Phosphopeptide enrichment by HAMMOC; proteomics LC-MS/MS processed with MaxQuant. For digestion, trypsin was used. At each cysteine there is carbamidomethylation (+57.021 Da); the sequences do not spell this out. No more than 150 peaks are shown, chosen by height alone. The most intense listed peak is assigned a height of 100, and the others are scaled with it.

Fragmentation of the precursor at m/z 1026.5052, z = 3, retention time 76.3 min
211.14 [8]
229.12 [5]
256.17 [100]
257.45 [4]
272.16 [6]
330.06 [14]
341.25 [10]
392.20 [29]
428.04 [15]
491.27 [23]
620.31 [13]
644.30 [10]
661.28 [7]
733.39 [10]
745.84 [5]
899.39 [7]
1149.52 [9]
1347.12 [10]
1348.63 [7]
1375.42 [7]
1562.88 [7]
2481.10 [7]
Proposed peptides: {"LAAISDWTAENVHHAIQATADELEVGMGK": "strong"}
Mass error: +0.4 ppm | Share of listed intensity explained: 64% | Order not shown by the fragments: L1-A3, I4-I16, Q17-A18, T19-E22, G26-K29
Fragment ions:
internal EV	229.12
b3	256.17
internal AIS	272.16
y4	392.20
y5	491.27
y6	620.31
y7	733.39
y11	1149.52
y13	1348.63